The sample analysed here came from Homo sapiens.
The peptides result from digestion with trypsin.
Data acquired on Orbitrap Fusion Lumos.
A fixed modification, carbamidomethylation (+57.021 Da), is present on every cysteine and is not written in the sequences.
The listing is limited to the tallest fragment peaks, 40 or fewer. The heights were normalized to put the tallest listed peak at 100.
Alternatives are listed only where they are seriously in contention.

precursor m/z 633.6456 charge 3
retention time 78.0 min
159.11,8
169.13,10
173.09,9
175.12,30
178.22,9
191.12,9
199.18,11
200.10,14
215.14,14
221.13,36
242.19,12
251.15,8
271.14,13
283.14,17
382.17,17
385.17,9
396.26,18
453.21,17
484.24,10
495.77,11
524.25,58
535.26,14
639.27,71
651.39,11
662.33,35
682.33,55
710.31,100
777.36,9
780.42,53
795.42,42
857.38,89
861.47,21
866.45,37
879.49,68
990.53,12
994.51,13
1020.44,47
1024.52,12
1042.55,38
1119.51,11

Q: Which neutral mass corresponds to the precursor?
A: 1897.915 Da, i.e. (m/z − 1.00728) × 3.

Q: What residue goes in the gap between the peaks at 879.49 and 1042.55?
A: It works out to 163.06, which fits tyrosine (Y) (residue mass 163.06).

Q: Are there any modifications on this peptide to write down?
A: No, none to report.

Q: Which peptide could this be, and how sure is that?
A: KAPVPTGEVYFADSFDR
Reliability: 99%

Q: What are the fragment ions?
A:
* 175.12 = y1
* 385.17 = int. PTGE
* 396.26 = b4
* 484.24 = int. PTGEV
* 524.25 = y4
* 639.27 = y5
* 710.31 = y6
* 780.42 = b8
* 857.38 = y7
* 879.49 = b9
* 1020.44 = y8
* 1042.55 = b10
* 1119.51 = y9

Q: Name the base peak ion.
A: The peak at m/z 710.31 is the ion y6, which here means the last 6 residues (ADSFDR), charge 1+.